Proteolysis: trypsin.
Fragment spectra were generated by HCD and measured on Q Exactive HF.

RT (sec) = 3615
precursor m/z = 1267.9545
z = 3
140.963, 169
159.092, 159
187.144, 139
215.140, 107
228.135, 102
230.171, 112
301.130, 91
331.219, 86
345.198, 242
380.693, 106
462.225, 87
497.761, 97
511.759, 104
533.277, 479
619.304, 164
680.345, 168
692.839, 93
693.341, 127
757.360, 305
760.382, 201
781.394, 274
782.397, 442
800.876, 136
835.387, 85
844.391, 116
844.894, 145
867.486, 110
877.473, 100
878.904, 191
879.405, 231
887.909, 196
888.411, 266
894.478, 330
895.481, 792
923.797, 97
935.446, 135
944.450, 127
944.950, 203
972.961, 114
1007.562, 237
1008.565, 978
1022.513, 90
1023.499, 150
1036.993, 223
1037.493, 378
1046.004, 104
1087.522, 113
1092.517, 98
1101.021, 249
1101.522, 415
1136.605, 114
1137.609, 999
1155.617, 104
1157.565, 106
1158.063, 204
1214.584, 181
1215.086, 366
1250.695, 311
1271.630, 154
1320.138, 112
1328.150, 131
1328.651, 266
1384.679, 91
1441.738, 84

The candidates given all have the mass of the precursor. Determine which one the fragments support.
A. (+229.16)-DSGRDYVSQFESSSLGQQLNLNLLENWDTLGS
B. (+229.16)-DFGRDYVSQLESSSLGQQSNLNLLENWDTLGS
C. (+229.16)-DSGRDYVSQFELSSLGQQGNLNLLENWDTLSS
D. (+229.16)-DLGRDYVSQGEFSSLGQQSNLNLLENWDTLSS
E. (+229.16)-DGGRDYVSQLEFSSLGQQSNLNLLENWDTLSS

Choice A, (+229.16)-DSGRDYVSQFESSSLGQQLNLNLLENWDTLGS. Counting the matched b and y ions gives 20 for A, 5 for B, 10 for C, 1 for D and 1 for E.

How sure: high, 99%
Interpreted peaks: 1101.522 [b18++ iso1], 1037.493 [b17++ iso1], 1215.086 [b20++ iso1], 757.360 [b11++], 1328.651 [b22++ iso1], 888.411 [b14++ iso1], 1101.021 [b18++], 345.198 [b1], 879.405 [b14-H2O++ iso1], 1036.993 [b17++], 1158.063 [b19++ iso1], 944.950 [b15++ iso1], 760.382 [b5], 887.909 [b14++], 878.904 [b14-H2O++], 1214.584 [b20++], 619.304 [b9++], 159.092 [immonium W], 844.894 [b13++ iso1], 800.876 [b12++], 935.446 [b15-H2O++], 1328.150 [b22++], 944.450 [b15++], 693.341 [b10++ iso1], 844.391 [b13++], 972.961 [b16++], 230.171 [tag ion], 1157.565 [b19++], 380.693 [b5++], 511.759 [b7++], 1092.517 [b8-NH3], 692.839 [b10++], 1384.679 [b10], 1022.513 [b7], 462.225 [b6++], 835.387 [b13-H2O++]